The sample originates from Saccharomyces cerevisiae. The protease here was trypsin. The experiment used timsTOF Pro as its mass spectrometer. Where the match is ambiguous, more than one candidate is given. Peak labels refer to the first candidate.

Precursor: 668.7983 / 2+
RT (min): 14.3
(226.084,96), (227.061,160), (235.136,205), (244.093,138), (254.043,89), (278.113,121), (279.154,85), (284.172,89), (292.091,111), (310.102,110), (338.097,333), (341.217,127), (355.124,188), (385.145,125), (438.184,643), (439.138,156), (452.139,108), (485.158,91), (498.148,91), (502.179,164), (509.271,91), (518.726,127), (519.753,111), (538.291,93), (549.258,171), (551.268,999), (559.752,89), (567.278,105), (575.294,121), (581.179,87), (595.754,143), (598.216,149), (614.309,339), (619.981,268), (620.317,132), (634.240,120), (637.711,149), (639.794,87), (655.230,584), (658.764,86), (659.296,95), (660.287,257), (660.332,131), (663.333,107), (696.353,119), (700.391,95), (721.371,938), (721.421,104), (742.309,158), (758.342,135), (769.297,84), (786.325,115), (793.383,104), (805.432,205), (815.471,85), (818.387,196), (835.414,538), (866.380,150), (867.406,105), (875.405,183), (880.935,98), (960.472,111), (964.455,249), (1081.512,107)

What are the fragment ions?
y4 = 551.27; y6 = 721.37; y3 = 438.18; b6-H2O = 655.23; y7 = 835.41; precursor-NH3 2+ = 660.29; y8 = 964.46; y7-NH3 = 818.39; b3-H2O = 355.12; b4 = 502.18; b5-H2O = 598.22; y10-NH3 2+ = 595.75; b2 = 244.09; b7 = 786.33; b2-H2O = 226.08; b4-NH3 = 485.16; b7-NH3 = 769.30

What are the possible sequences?
ENEENGILC(+57.02)MK
Probability correct: 0.99

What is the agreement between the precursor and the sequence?
Error in ppm: +1.6 (calculated m/z 668.7972).